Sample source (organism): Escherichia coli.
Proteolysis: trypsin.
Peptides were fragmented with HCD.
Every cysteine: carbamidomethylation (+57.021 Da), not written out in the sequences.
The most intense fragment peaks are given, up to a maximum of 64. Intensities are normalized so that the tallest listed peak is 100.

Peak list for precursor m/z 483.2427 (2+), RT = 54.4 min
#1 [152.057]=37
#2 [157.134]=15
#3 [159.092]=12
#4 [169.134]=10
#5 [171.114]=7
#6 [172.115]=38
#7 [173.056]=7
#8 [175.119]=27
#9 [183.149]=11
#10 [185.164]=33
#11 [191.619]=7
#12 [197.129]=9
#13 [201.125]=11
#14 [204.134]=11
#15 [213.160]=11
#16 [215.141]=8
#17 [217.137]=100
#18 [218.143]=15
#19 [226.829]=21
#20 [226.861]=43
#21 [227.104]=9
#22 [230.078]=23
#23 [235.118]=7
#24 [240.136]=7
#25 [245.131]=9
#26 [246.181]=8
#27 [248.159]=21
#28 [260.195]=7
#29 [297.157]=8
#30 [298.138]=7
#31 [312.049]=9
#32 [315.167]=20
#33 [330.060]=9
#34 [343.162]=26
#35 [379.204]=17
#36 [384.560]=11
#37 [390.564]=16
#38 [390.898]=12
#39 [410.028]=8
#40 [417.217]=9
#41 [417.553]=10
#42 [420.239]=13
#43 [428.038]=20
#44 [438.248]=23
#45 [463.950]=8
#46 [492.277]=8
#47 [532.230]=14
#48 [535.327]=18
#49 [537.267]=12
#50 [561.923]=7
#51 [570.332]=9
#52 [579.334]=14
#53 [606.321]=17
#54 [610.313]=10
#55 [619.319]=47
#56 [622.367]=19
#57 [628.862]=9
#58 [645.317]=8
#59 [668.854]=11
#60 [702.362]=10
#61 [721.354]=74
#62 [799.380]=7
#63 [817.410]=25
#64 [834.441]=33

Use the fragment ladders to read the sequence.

The neutral mass of the precursor (m/z 483.2427, 2+) is 964.471 Da.

y ions: C-terminus first, starting mass water plus a proton (19.018):
y2 248.159: +229.141 = a gap that may be K + T (this step gives no order)
y3 379.204: +131.045 = M
y4 492.277: +113.073 = L/I
y5 606.321: +114.044 = N
y6 721.354: +115.033 = D
y7 834.441: +113.087 = L/I
The whole peptide (MH+) lies 131.04 above the last y ion, matching M

Reading, N- to C-terminus: MLDNLM[229.141] (unresolved stretches are given as masses). I and L are not distinguished.

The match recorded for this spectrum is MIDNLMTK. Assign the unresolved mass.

TK accounts for the 229.141 gap (calc. 229.143).
Whole peptide: calculated 964.472 Da, measured 964.471.

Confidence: 99%
Identified fragments: 217.137: a2, 245.131: b2, 248.159: y2, 343.162: int IDN, 379.204: y3, 492.277: y4, 606.321: y5, 721.354: y6, 817.410: y7-NH3, 834.441: y7